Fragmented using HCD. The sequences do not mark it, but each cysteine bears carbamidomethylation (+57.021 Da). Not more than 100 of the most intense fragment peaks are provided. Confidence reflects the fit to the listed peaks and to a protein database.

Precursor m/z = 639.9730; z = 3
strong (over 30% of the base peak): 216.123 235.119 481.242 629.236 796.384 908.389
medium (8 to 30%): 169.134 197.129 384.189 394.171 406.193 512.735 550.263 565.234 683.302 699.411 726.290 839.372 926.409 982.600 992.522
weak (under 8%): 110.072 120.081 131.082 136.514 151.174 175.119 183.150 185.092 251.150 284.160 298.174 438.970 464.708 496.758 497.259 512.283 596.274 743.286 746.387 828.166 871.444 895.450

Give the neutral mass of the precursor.
Computed: 1916.897 Da. Method: (m/z − 1.00728) × 3.

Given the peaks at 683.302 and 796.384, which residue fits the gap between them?
The peaks are 113.082 apart, matching leucine or isoleucine (L/I) with residue mass 113.084.

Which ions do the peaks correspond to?
384.189 (y3 +HLD), 481.242 (y4 +P), 596.274 (y5 +D), 683.302 (y6 +S), 796.384 (y7 +L), 895.450 (y8 +V), 992.522 (y9 +P), 496.758 (y9 2+), 629.236 (b6), 726.290 (b7 +P), 839.372 (b8 +I), 926.409 (b9 +S), 908.389 (b9-H2O), 131.082 (a2), 169.134 (internal PV-CO), 185.092 (internal SP), 197.129 (internal PV), 235.119 (internal PH), 251.150 (internal HL), 284.160 (internal SPV), 110.072 (Imm-H)

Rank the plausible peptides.
* SAM[Oxidation]AHDPISPVLSDPHLD - 0.99

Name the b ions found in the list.
b6, b7, b8 and b9.

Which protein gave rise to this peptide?
Glycosaminoglycan xylosylkinase (FAM20B, O75063), residues 356 to 373.

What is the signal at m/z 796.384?
At m/z 796.384: y7, corresponding to the last 7 residues (LSDPHLD), charge 1+.

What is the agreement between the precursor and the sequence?
We calculate m/z 639.9719, so the error is +1.7 ppm.